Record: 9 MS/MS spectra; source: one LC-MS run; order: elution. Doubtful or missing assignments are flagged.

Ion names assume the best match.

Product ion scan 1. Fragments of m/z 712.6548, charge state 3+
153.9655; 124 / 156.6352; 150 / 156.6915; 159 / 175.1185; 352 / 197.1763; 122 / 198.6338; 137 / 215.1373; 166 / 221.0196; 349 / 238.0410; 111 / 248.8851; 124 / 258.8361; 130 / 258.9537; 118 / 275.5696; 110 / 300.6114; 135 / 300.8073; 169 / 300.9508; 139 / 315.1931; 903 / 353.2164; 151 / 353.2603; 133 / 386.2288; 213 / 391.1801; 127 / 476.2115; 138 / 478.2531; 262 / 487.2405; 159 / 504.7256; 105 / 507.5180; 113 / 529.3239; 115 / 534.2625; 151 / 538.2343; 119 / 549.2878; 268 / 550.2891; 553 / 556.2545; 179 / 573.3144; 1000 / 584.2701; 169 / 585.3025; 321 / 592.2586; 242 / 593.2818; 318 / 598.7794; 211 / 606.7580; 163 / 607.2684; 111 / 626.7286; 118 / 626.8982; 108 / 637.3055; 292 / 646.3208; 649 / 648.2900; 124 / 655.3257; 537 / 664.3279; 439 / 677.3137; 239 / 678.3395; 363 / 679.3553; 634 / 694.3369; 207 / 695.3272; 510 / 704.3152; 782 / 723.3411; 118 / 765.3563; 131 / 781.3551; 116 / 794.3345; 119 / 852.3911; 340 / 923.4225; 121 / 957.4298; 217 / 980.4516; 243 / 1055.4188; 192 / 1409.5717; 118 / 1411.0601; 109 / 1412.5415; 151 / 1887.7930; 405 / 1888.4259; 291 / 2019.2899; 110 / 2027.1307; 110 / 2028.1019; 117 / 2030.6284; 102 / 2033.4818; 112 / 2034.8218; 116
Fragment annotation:
175.1185 → y1
391.1801 → b7++
476.2115 → b9-H2O++
504.7256 → b10-H2O++
606.7580 → b12++
637.3055 → y5
704.3152 → y14-H2O++
765.3563 → y6
781.3551 → b7
852.3911 → y7
923.4225 → y8
980.4516 → y9
Candidate: AHRDTEATSGEGASQSNNFR at M+1
Estimated confidence: 0.90
Elemental formula: C84H131N31O35 | Protein's organism: Homo sapiens | Measured neutral mass: 2134.943 Da (M+1 peak)

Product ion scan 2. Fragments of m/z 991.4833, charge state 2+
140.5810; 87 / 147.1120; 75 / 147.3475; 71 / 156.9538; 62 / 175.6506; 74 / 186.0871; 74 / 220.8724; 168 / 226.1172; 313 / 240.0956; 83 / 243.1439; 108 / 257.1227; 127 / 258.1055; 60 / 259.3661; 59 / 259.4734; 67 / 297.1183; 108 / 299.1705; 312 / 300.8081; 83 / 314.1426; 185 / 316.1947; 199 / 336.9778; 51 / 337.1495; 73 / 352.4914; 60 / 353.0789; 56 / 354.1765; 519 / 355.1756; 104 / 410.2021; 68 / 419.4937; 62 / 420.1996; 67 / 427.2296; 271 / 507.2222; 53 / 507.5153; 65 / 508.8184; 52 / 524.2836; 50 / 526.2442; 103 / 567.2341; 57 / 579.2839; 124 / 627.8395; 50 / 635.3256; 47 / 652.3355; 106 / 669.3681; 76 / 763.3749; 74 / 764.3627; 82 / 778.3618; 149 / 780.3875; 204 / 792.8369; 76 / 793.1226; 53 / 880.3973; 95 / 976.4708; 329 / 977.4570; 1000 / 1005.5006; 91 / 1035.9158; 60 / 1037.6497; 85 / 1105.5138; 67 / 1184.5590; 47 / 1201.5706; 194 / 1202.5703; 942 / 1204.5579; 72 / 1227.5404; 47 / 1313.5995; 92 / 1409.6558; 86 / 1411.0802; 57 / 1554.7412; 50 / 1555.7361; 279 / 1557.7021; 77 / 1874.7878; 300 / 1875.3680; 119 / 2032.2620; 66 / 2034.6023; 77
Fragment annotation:
147.1120 → y1
186.0871 → internal GQ
226.1172 → internal QP
257.1227 → internal QQ
258.1055 → internal QQ[Deamidated]
299.1705 → b3
314.1426 → internal GQQ
354.1765 → internal QQP
410.2021 → b4-NH3
427.2296 → b4
524.2836 → b5
526.2442 → y4
579.2839 → internal PQQPGA
635.3256 → b6-NH3
652.3355 → b6
763.3749 → b7-NH3
778.3618 → y14++
780.3875 → b7
880.3973 → y7
977.4570 → y8
1005.5006 → b10
1105.5138 → y10
1184.5590 → y11-H2O
1202.5703 → y11
1313.5995 → y12-NH3
1554.7412 → b15-NH3
1555.7361 → y14
Candidate: IGQQPQQPGAPPQQ[Deamidated]DYTK
Estimated confidence: 0.55
Lower-ranked matches: IGQQPQQPGAPPQ[Deamidated]QDYTK (prob. 0.45)
Positional isomers that this scan does not fully resolve.
Protein's organism: Homo sapiens | Measured neutral mass: 1980.952 Da

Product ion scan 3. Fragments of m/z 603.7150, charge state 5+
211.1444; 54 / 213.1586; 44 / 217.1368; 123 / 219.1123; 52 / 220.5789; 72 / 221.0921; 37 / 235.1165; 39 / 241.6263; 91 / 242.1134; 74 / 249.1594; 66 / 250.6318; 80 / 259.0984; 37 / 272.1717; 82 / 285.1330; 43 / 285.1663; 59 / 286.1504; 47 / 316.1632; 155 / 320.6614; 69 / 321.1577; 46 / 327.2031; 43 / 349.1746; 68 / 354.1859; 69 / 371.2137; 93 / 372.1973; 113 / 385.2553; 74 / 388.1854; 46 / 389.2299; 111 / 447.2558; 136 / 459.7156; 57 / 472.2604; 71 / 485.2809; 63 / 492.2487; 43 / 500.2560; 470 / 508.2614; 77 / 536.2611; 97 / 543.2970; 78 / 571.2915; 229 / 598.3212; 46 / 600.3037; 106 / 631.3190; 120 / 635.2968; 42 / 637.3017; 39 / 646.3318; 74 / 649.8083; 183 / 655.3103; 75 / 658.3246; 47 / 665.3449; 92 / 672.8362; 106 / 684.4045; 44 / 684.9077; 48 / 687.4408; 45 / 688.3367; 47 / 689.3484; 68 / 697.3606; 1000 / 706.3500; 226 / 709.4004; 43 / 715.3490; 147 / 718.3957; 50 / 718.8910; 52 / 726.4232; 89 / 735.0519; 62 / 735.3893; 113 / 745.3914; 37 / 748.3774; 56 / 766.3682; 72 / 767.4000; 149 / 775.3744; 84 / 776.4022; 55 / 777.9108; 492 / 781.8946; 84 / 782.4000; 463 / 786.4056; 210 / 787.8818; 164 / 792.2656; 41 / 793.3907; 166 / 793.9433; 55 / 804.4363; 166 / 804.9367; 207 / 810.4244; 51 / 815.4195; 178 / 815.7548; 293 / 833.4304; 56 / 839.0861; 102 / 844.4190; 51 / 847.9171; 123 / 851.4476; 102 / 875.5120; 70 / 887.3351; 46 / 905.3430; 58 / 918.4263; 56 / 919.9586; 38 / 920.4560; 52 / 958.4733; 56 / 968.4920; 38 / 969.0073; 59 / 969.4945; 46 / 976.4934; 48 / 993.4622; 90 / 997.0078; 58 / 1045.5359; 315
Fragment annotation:
211.1444 → internal PL
221.0921 → internal GY
235.1165 → internal PH
241.6263 → b5-H2O++
242.1134 → internal SGP
250.6318 → b5++
285.1330 → internal HF
285.1663 → b3
286.1504 → b6++
320.6614 → b7-H2O++
321.1577 → y2-NH3
349.1746 → b8-H2O++
354.1859 → b4-H2O
372.1973 → b4
472.2604 → a5
492.2487 → y4
500.2560 → b5
536.2611 → internal PGPHF
543.2970 → a6
571.2915 → b6
600.3037 → precursor-NH3^5
658.3246 → b7
672.8362 → y12++
697.3606 → y19+++
715.3490 → b8
735.0519 → y20+++
735.3893 → y20+++ M+1
767.4000 → y21+++
777.9108 → y14++
786.4056 → y22+++
815.4195 → y23+++
815.7548 → y23+++ M+1
851.4476 → y15++
919.9586 → y16++
920.4560 → y16++ M+1
968.4920 → y17++
997.0078 → y18++
1045.5359 → y19++
Candidate: RGASQASGPLPGPHFPLPGR[Methyl]GEVWGPGYR
Estimated confidence: 0.75
Measured neutral mass: 3013.539 Da

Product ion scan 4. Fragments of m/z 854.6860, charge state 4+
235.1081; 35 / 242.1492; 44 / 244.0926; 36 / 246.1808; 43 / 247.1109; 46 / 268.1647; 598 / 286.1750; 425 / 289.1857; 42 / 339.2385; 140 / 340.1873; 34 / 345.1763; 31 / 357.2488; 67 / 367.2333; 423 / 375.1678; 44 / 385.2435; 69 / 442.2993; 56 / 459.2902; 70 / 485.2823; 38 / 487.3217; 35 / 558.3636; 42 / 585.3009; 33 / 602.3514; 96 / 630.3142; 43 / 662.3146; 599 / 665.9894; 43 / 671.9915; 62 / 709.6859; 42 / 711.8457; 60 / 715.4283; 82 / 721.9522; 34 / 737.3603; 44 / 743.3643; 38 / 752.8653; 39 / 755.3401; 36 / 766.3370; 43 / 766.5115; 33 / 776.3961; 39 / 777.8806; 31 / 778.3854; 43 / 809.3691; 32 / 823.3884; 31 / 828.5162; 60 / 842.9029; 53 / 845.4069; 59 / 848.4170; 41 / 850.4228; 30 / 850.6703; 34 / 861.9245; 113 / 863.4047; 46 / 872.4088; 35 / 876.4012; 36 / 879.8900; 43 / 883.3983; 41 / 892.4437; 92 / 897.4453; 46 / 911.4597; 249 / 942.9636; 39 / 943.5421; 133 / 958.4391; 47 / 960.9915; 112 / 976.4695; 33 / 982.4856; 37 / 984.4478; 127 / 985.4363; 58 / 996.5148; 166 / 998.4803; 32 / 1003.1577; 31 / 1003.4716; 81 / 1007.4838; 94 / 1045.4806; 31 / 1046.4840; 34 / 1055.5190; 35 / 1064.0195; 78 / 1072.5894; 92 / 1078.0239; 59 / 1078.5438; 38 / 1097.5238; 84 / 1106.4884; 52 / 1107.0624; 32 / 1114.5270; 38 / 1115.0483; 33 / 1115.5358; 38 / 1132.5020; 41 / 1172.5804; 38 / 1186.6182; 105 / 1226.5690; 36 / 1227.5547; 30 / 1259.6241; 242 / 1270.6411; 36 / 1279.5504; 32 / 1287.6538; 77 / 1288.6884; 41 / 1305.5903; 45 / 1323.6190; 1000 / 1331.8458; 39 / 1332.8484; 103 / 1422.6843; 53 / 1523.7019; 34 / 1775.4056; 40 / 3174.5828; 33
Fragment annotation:
289.1857 → y3
385.2435 → y4-NH3
459.2902 → y5
558.3636 → y6
630.3142 → y12++
711.8457 → y13++
777.8806 → b16++
778.3854 → b16++ M+1
823.3884 → b9-NH3
861.9245 → b18++
911.4597 → b19++
960.9915 → b20++
996.5148 → b21++
1259.6241 → y12
1287.6538 → y25++
1422.6843 → y13
Candidate: DGRAGVVANDAGDRVTPAVVAYSENEEIVGLAAK at M+2
Estimated confidence: 0.90
Elemental formula: C145H237N43O52 | Protein's organism: Homo sapiens | Measured neutral mass: 3414.715 Da (M+2 peak)

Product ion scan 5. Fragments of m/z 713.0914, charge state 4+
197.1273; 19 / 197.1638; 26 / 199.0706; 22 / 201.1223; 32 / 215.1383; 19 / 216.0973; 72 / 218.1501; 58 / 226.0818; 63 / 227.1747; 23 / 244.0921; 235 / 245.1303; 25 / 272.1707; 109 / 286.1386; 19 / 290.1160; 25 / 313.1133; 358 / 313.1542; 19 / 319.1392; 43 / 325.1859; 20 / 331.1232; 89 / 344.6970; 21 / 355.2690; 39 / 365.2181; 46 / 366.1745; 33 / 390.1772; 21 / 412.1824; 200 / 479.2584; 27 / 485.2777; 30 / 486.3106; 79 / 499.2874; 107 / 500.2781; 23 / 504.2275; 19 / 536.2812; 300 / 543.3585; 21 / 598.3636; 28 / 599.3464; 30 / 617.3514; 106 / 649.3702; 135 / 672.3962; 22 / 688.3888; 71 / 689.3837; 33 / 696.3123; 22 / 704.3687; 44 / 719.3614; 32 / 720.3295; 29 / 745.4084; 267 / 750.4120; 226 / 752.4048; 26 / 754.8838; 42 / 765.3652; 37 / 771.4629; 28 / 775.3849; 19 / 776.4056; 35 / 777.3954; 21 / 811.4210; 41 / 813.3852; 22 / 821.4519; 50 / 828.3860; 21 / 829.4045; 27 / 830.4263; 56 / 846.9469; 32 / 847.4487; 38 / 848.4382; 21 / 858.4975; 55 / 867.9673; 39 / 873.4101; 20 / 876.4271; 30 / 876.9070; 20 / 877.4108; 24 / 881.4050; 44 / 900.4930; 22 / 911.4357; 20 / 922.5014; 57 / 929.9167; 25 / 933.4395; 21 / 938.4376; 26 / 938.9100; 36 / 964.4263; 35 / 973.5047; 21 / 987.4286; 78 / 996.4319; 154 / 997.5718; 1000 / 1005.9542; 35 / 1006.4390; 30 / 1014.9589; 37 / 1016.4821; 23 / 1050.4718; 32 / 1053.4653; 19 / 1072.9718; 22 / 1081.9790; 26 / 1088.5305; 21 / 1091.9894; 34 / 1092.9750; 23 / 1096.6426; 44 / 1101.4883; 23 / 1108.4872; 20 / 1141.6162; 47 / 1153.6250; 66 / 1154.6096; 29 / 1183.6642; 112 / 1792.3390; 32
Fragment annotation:
201.1223 → y2-NH3
218.1501 → y2
286.1386 → internal GID
319.1392 → internal GNF
325.1859 → y6++
355.2690 → b3
365.2181 → y3
390.1772 → internal GNFA
479.2584 → y4
486.3106 → b4
536.2812 → y5
649.3702 → y6
750.4120 → y7
813.3852 → y16-NH3++
821.4519 → y8
873.4101 → y17++
922.5014 → y9
964.4263 → b18++
1005.9542 → b19-H2O++
1006.4390 → b19-NH3++
1014.9589 → b19++
1050.4718 → b20++
1091.9894 → b21-H2O++
Candidate: KLLMM[Oxidation]AGIDDCYTS[Dehydrated]ARGCTATLGNFAK
Estimated confidence: 0.15
Lower-ranked matches: KLLMM[Oxidation]AGIDDCYT[Dehydrated]SARGCTATLGNFAK (prob. 0.15)
Positional isomers that this scan does not fully resolve.
Measured neutral mass: 2848.336 Da

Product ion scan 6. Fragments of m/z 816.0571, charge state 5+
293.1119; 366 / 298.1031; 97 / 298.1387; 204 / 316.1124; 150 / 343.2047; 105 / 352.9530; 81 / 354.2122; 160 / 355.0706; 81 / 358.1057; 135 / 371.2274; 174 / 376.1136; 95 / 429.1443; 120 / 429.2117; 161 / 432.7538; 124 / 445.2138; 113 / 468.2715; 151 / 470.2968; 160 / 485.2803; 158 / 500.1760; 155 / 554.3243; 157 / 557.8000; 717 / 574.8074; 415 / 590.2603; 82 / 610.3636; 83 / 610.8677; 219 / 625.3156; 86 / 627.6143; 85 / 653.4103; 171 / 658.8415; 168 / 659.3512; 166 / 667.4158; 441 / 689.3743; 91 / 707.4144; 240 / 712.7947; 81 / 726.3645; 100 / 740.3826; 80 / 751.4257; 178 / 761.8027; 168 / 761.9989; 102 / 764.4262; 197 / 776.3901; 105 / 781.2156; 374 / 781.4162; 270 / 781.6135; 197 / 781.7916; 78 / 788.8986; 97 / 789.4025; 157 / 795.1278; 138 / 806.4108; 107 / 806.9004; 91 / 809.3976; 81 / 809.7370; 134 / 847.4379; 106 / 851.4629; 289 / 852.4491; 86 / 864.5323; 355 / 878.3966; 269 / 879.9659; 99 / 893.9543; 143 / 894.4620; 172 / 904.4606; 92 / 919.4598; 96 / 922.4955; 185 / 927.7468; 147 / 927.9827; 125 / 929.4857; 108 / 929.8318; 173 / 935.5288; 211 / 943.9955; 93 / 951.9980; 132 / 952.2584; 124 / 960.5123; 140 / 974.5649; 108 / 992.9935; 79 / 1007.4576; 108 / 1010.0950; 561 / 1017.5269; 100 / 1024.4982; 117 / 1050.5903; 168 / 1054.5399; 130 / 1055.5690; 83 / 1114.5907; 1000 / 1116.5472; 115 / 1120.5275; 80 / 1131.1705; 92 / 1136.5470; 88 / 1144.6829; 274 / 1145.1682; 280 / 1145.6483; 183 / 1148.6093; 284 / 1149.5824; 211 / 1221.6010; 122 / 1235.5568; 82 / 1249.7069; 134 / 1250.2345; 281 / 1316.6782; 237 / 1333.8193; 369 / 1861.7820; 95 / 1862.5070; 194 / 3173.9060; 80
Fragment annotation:
298.1387 → internal APE
343.2047 → y3
354.2122 → y7++
429.2117 → internal PYPA
432.7538 → b8++
468.2715 → b9++
574.8074 → y12++
610.3636 → y6
658.8415 → y14++
707.4144 → y7
740.3826 → y15++
751.4257 → b7
764.4262 → y8
788.8986 → y16++
789.4025 → y16++ M+1
851.4629 → y9
893.9543 → y18++
894.4620 → y18++ M+1
922.4955 → y10
929.4857 → y19++
935.5288 → b9
974.5649 → b18++
1010.0950 → b19++
1055.5690 → y22-NH3++
1144.6829 → b22++
1145.6483 → b11
1148.6093 → y12
1249.7069 → b24++
1316.6782 → y14
Candidate: GQRLPQALAPLPPRLPELAPTAPLPYPAPEASGPPAVAPR at M+2
Estimated confidence: 0.90
Elemental formula: C188H301N51O50 | Protein's organism: Homo sapiens | Measured neutral mass: 4075.249 Da (M+2 peak)

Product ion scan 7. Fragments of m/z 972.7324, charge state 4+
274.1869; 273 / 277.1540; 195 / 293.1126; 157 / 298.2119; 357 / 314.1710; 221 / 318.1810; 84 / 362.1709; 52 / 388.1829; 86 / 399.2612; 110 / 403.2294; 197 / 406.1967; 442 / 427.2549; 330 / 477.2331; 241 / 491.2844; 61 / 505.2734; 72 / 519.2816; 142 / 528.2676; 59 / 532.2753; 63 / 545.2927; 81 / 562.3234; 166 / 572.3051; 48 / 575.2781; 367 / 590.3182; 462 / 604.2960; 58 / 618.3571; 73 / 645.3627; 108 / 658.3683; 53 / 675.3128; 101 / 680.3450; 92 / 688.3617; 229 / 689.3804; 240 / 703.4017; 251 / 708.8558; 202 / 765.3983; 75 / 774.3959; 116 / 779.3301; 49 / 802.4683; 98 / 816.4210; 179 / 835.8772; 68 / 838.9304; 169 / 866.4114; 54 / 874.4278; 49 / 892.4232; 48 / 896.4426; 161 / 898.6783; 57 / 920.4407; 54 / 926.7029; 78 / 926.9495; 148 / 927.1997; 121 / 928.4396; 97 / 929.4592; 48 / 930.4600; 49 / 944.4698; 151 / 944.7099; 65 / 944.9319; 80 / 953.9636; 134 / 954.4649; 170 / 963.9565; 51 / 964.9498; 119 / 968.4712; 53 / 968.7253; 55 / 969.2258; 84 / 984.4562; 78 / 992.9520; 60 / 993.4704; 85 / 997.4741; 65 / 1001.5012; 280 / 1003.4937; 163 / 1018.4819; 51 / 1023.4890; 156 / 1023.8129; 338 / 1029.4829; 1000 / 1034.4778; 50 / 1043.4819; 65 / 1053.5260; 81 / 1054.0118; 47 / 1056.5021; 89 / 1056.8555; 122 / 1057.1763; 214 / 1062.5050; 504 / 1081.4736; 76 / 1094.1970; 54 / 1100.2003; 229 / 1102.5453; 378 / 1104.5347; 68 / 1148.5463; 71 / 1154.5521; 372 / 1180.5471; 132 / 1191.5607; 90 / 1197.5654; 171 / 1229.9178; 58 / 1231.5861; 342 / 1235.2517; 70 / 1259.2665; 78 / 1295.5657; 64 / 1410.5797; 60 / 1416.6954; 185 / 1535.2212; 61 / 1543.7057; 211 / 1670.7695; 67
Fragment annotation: no ion series assigned
Candidate: not identified
Measured neutral mass: 3886.900 Da

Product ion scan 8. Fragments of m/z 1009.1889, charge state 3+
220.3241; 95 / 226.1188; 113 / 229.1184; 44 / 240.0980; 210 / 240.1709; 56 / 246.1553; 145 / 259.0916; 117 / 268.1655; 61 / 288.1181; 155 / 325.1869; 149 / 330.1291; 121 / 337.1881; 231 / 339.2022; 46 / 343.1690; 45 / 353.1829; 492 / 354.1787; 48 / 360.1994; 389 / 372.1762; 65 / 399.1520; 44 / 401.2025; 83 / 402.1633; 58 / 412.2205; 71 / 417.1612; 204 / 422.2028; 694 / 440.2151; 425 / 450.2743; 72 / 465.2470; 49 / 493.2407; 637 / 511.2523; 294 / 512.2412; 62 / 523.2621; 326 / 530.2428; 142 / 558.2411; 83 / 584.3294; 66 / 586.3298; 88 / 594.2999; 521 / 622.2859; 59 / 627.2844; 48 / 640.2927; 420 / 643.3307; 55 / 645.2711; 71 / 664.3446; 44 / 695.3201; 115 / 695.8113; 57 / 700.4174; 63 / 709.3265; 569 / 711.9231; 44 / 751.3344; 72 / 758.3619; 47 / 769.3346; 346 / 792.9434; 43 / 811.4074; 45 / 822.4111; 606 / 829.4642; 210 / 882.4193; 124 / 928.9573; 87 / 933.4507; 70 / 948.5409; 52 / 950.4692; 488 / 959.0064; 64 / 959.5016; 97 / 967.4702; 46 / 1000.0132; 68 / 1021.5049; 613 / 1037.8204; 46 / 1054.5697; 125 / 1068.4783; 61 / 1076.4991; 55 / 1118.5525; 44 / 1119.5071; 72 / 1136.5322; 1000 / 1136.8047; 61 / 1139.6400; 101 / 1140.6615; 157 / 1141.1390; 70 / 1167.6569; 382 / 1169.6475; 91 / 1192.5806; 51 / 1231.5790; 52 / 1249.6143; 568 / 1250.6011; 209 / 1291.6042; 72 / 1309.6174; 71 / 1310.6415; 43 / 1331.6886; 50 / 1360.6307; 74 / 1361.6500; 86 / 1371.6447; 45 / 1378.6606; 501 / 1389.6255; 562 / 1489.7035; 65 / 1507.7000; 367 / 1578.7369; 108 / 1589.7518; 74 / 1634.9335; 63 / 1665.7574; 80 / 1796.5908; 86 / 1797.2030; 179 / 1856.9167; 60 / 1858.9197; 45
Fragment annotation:
530.2428 → y10-NH3++
584.3294 → b10++
643.3307 → y6
695.3201 → y13++
700.4174 → b6
829.4642 → b7
928.9573 → y18++
1054.5697 → b9
1076.4991 → y10
1167.6569 → b10
1389.6255 → y13
1589.7518 → y15
1634.9335 → b15
1856.9167 → y18
Candidate: IRMSLVEPQIPGISIPTDTSNMDLNGPK at M+2
Estimated confidence: 0.75
Measured neutral mass: 3024.545 Da (M+2 peak)

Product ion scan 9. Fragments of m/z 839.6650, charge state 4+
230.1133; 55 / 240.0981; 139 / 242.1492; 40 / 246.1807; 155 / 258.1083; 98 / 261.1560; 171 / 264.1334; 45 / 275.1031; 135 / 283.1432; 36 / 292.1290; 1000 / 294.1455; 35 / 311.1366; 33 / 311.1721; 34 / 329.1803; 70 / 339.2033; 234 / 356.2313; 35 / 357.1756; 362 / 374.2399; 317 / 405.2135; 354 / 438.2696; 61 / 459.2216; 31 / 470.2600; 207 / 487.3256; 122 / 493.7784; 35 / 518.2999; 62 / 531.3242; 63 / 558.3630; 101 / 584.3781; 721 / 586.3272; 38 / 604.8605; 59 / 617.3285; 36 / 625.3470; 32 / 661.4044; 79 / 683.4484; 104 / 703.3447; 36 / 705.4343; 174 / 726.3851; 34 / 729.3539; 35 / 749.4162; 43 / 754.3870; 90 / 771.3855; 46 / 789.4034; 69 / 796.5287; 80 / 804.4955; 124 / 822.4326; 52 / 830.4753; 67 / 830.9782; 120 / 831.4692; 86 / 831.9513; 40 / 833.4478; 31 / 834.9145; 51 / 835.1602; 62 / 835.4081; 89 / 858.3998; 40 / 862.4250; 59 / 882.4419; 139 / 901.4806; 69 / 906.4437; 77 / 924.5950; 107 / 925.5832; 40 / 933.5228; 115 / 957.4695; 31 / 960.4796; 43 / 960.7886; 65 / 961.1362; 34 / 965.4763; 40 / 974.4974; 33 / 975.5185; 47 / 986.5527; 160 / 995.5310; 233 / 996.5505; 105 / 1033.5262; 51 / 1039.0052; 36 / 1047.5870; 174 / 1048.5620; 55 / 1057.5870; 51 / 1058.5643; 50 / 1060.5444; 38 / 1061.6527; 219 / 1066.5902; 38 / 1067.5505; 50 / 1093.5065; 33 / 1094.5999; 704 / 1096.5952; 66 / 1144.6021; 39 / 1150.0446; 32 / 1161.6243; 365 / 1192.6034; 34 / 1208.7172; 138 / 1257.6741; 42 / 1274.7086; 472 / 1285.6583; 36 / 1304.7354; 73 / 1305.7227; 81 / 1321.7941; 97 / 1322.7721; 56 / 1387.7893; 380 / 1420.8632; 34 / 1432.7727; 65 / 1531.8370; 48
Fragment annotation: no ion series assigned
Candidate: not identified
Measured neutral mass: 3354.631 Da

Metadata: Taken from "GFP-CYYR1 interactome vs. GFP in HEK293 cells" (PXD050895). The sample analysed here came from Homo sapiens. The sample: strain: HEK293; material: cell lysate; extract: GFP-Trap affinity pull-down. Digestion enzyme: trypsin. The spectra come from Q Exactive HF-X, and fragmentation was by HCD.